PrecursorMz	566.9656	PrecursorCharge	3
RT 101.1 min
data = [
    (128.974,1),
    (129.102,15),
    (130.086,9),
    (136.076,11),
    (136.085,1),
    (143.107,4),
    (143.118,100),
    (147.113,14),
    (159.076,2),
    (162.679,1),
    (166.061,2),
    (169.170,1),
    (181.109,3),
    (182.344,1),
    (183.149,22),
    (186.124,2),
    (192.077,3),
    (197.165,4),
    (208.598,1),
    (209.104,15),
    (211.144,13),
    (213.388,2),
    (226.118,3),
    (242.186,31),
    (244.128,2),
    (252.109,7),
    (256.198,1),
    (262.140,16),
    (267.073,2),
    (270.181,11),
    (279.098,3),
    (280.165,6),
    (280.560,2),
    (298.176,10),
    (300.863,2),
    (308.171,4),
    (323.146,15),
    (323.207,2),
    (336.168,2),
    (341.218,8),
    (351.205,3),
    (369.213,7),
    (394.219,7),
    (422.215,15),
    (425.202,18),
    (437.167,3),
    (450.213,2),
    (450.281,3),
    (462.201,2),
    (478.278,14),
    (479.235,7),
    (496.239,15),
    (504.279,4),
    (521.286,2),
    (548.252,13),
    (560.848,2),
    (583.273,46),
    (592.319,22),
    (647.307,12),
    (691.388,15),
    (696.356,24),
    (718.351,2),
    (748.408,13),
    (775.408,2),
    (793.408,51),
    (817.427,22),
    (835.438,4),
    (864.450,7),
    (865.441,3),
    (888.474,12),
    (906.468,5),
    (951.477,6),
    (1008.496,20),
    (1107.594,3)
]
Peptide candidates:
#1 (cam)-IVAHNVGSAPLSAYDK | 70%
Observed mass: 1697.875 Da
Marked peaks: 143.118 (a1); 793.408 (y7); 583.273 (y5); 242.186 (a2); 696.356 (y6); 183.149 (PL-28 internal); 817.427 (b8-18); 592.319 (b5); 1008.496 (y10); 425.202 (y3); 262.140 (y2); 129.102 (y1-18); 209.104 (AH internal); 496.239 (y4); 323.146 (AHN internal); 691.388 (b6); 422.215 (VAHN internal); 478.278 (b4); 147.113 (y1); 748.408 (b7); 211.144 (PL internal); 888.474 (b9-18); 647.307 (PLSAYD internal); 270.181 (b2); 136.076 (immonium Y); 298.176 (PLS internal); 130.086 (y1-17); 341.218 (b3); 864.450 (y8); 252.109 (HN internal); 369.213 (SAPL internal); 951.477 (y9); 280.165 (PLS-18 internal); 308.171 (VAH internal); 835.438 (b8); 181.109 (AH-28 internal); 437.167 (SAYD internal); 279.098 (YD internal); 450.281 (a4); 244.128 (y2-18); 159.076 (SA internal); 323.207 (b3-18)

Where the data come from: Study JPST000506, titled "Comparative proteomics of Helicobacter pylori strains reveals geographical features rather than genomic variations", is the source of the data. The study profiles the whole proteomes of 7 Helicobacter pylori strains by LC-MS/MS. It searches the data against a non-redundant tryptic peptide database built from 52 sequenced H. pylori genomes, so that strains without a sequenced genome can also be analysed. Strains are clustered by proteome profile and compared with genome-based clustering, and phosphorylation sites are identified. Recorded for this sample: organism: Helicobacter pylori. Cleaved with trypsin.